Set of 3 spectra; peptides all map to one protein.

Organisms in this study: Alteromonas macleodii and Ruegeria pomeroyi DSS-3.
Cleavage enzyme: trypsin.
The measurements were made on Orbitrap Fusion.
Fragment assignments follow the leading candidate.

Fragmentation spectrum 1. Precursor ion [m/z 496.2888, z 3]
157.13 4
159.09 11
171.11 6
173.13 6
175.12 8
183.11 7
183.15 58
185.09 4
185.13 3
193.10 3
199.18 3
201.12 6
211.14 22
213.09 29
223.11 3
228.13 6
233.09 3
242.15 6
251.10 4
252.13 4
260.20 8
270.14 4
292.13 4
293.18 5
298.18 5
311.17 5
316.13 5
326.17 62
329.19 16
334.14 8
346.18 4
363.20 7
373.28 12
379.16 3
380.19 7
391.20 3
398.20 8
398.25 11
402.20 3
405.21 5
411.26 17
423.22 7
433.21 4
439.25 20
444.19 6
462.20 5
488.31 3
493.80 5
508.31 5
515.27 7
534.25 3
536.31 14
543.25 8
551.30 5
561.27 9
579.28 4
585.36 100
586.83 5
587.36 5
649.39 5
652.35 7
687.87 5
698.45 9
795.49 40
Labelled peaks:
| m/z | ion |
|---|---|
| 260.20 | y2 +IK |
| 373.28 | y3 +L |
| 488.31 | y4 +D |
| 585.36 | y5 +P |
| 293.18 | y5++ |
| 698.45 | y6 +L |
| 795.49 | y7 +P |
| 398.25 | y7++ |
| 251.10 | b2 +YS |
| 579.28 | b6 |
| 233.09 | b2-H2O |
| 334.14 | b3-H2O |
| 433.21 | b4-H2O |
| 561.27 | b6-H2O |
| 223.11 | a2 |
| 228.13 | int VAG |
| 242.15 | int AGI |
| 326.17 | int LPD |
| 423.22 | int PLPD |
| 439.25 | int LPDL |
| 536.31 | int PLPDL |
| 649.39 | int PLPDLI |
Candidate sequences: {"YSTVAGIPLPDLIK": "99%"}

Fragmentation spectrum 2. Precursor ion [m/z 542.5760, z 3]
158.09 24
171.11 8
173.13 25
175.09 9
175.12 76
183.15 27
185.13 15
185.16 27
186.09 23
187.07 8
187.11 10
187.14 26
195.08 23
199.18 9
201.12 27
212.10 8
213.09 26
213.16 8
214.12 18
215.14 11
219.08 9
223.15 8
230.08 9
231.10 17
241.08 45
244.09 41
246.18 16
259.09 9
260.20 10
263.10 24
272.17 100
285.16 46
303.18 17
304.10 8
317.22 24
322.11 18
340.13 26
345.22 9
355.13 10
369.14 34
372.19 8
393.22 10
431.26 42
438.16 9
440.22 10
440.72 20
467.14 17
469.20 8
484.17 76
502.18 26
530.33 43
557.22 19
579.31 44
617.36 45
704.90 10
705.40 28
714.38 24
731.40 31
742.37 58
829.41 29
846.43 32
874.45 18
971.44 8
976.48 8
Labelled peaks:
| m/z | ion |
|---|---|
| 246.18 | y2 +VK |
| 317.22 | y3 +A |
| 431.26 | y4 +N |
| 530.33 | y5 +V |
| 617.36 | y6 +S |
| 731.40 | y7 +N |
| 846.43 | y8 +D |
| 259.09 | b2 +EE |
| 502.18 | b4 +QD |
| 714.38 | y7-NH3 |
| 829.41 | y8-NH3 |
| 976.48 | y9-NH3 |
| 241.08 | b2-H2O |
| 369.14 | b3-H2O |
| 484.17 | b4-H2O |
| 231.10 | a2 |
| 285.16 | int VNA |
| 372.19 | int SVNA |
Candidate sequences: {"EEQDMFDNSVNAVK": "99%"}

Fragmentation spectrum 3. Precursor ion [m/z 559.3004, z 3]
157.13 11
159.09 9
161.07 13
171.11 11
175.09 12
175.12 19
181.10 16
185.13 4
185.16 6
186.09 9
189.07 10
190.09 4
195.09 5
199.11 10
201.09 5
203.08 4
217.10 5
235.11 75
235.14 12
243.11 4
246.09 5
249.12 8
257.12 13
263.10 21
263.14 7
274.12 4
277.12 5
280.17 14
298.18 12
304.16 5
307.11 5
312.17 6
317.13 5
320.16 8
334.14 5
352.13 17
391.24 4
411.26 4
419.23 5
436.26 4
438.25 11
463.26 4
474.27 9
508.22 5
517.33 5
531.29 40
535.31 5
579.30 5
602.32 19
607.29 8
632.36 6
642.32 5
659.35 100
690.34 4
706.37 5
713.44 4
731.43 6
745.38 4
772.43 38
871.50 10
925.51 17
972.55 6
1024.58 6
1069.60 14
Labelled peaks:
| m/z | ion |
|---|---|
| 175.12 | y1 +R |
| 304.16 | y2 +E |
| 474.27 | y4 +GI |
| 531.29 | y5 +G |
| 602.32 | y6 +A |
| 659.35 | y7 +G |
| 772.43 | y8 +I |
| 871.50 | y9 +V |
| 436.26 | y9++ |
| 972.55 | y10 +T |
| 1069.60 | y11 +P |
| 535.31 | y11++ |
| 189.07 | b2 +GM |
| 352.13 | b3 +Y |
| 508.22 | b5 +VG |
| 607.29 | b6 +V |
| 642.32 | y7-NH3 |
| 161.07 | a2 |
| 579.30 | a6 |
| 171.11 | int IG |
| 181.10 | int PT-H2O |
| 186.09 | int GAG |
| 199.11 | int PT |
| 235.14 | int YV-CO |
| 243.11 | int GAGG |
| 263.14 | int YV |
| 280.17 | int VPT-H2O |
| 298.18 | int VPT |
| 320.16 | int YVG |
| 411.26 | int PTVI |
| 419.23 | int YVGV |
Candidate sequences: {"GMYVGVPTVIGAGGIER": "99%"}
Apparently also in the isolation window: DFAANMVGHVDLSGIK, 3+, precursor 558.61. Ions: b2 263.10, b3 334.14, y5 517.33, y6 632.36, y7 731.43, y9 925.51, y10 1024.58

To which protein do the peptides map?
Malate dehydrogenase (mdh, Q5LXE1, Ruegeria pomeroyi).

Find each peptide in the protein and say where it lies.
YSTVAGIPLPDLIK (186-199), GMYVGVPTVIGAGGIER (268-284), EEQDMFDNSVNAVK (293-306).

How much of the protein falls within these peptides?
14% coverage, from 45 of 320 residues.